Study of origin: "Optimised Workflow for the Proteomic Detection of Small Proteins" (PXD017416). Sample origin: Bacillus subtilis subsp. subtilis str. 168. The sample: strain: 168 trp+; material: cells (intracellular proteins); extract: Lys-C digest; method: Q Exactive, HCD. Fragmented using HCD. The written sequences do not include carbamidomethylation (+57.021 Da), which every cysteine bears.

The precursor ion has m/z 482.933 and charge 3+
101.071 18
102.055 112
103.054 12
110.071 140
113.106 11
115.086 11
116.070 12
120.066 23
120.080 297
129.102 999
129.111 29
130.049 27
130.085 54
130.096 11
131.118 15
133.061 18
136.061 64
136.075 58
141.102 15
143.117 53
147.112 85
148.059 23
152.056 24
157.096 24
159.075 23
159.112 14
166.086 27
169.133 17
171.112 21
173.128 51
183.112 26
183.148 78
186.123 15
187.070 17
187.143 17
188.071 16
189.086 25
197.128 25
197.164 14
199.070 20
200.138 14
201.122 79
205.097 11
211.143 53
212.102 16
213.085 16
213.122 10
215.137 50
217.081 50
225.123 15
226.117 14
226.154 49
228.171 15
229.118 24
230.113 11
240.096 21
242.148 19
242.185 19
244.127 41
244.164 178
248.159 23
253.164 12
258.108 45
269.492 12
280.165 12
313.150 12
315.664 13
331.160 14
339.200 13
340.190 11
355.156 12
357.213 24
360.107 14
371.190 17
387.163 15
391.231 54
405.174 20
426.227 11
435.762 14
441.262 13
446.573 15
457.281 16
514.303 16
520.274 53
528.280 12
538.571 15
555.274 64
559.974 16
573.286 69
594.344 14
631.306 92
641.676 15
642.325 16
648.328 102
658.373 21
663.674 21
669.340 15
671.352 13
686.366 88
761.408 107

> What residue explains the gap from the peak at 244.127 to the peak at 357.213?
The peaks are 113.086 apart, matching leucine or isoleucine (L/I) with residue mass 113.084.

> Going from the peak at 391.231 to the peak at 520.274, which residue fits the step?
Taking the difference yields 129.043, in agreement with glutamate (E), residue mass 129.043.

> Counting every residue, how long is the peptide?
Residues: 12.

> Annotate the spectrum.
147.112 = y1 +K | 244.164 = y2 +P | 391.231 = y3 +F | 520.274 = y4 +E | 648.328 = y5 +Q | 761.408 = y6 +I | 244.127 = b2 +KD | 357.213 = b3 +L | 573.286 = b5 +ES | 686.366 = b6 +I | 129.102 = y1-H2O | 130.085 = y1-NH3 | 226.154 = y2-H2O | 631.306 = y5-NH3 | 315.664 = y5-H2O 2+ | 226.117 = b2-H2O | 339.200 = b3-H2O | 555.274 = b5-H2O | 669.340 = b6-NH3 | 642.325 = b11-NH3 2+ | 658.373 = a6 | 371.190 = internal IQE | 387.163 = internal QEF-H2O | 405.174 = internal QEF | 101.071 = Imm-Q | 102.055 = Imm-E | 120.080 = Imm-F

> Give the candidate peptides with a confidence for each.
- KDLESIIQEFPK | 99%

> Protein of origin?
SPbeta prophage-derived uncharacterized protein YokE (yokE, O32002), residues 22 to 33.

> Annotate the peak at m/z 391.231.
m/z 391.231 is assigned as y3, that is, the last 3 residues (FPK), charge 1+.

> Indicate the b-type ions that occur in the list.
b2, b3, b5 and b6.

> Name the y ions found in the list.
y1, y2, y3, y4, y5 and y6.